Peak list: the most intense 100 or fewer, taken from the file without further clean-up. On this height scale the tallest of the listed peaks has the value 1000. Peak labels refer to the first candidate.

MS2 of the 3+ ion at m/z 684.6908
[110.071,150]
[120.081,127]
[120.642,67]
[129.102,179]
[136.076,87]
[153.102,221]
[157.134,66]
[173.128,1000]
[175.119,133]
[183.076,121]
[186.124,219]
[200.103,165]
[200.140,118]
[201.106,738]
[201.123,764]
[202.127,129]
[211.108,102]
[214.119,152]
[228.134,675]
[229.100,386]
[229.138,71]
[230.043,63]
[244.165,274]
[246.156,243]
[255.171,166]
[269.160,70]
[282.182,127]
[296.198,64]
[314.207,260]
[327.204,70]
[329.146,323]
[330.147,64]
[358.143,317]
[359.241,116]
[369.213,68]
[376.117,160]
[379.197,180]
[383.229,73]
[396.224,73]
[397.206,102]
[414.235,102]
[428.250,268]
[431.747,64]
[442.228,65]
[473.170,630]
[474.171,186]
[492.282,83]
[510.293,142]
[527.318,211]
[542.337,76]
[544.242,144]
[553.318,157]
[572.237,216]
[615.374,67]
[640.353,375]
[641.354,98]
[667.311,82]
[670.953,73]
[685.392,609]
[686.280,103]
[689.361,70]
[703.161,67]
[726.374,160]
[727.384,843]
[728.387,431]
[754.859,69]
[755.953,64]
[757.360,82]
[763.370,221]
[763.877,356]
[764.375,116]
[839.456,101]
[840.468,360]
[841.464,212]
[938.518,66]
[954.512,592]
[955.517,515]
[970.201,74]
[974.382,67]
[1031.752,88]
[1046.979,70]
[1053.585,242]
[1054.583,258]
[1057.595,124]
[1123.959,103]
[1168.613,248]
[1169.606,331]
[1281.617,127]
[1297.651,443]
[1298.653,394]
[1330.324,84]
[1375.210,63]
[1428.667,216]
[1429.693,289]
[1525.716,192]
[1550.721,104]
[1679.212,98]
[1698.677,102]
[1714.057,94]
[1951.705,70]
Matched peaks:
- imm(H), 110.071
- a2, 173.128
- y1, 175.119
- internal NV-CO, 186.124
- internal LN-CO, 200.140
- internal PM-CO, 201.106
- b2, 201.123
- b2 isotope, 202.127
- internal NV, 214.119
- internal LN, 228.134
- internal PM, 229.100
- internal LN isotope, 229.138
- y2, 246.156
- b3-H2O, 296.198
- b3, 314.207
- internal LNV, 327.204
- internal DVN, 329.146
- internal DVN isotope, 330.147
- internal PME, 358.143
- y3, 359.241
- internal MED, 376.117
- internal VNLS, 414.235
- b4, 428.250
- internal DVNL, 442.228
- internal PMED, 473.170
- internal PMED isotope, 474.171
- b5-NH3, 510.293
- b5, 527.318
- y5, 553.318
- internal PMEDV, 572.237
- y6, 640.353
- y6 isotope, 641.354
- internal PMEDVN, 686.280
- y7, 727.384
- y7 isotope, 728.387
- y14-NH3++, 754.859
- y14++, 763.370
- y14++ isotope, 763.877
- y14++ 2nd isotope, 764.375
- y8, 840.468
- y8 isotope, 841.464
- y9, 954.512
- y9 isotope, 955.517
- y10, 1053.585
- y10 isotope, 1054.583
- y11, 1168.613
- y11 isotope, 1169.606
- y12, 1297.651
- y12 isotope, 1298.653
Candidates:
1. SLLNVPMEDVNLSSGHIAR | high, 99%
Mods: none
Molecular formula: C87H146N26O29S
Theoretical neutral mass: 2051.0470 Da
Bonds covered: 15 of 18
From protein: MORC family CW-type zinc finger protein 1 (MORC1, Q86VD1)
Location: 775-793
Protein's organism: Homo sapiens
Observed mass: 2051.051 Da
Stretches of unproven order: S1-L2, P6-M7, G15-H16

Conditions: Organism of origin: Homo sapiens. Conditions of this sample: clinical group: histologically normal; time: adult; material: testis; extract: basic reversed-phase peptide fractionation; method: basic reversed-phase fractionation, LTQ Orbitrap Elite; fraction: 17. The digesting enzyme was trypsin. The spectra were recorded with HCD fragmentation.